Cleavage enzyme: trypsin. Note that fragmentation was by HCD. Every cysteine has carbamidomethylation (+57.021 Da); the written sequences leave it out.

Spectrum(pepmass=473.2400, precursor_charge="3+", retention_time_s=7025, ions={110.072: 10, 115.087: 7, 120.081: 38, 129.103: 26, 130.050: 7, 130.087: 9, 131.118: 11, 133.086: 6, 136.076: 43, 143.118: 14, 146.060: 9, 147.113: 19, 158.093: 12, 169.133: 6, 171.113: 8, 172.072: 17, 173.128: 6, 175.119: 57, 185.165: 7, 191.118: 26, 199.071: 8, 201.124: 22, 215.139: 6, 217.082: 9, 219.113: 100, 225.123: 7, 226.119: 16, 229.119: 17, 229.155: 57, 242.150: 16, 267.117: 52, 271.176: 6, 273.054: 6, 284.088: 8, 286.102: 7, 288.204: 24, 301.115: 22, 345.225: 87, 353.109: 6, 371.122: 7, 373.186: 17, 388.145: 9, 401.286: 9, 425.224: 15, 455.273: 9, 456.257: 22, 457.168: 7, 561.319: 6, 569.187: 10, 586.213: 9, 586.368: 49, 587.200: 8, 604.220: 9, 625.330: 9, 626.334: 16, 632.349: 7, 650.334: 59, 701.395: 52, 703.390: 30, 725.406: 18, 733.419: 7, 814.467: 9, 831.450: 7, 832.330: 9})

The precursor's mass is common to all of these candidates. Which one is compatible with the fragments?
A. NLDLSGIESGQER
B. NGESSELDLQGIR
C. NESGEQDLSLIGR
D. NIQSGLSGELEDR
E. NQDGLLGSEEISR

B
How many b and y ions match? 1 for A, 10 for B, 3 for C, 1 for D and 1 for E.

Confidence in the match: good, 90%
Peak identities: 345.225: y3+; 175.119: y1+; 701.395: y6+; 586.368: y5+; 288.204: y2+; 301.115: b3+; 456.257: y4-NH3+; 172.072: b2+; 158.093: y1-NH3+; 832.330: b8+; 388.145: b4+; 604.220: b6+; 455.273: y4-H2O+; 586.213: b6-H2O+; 284.088: b3-NH3+; 587.200: b6-NH3+; 457.168: b5-H2O+; 371.122: b4-NH3+; 271.176: y2-NH3+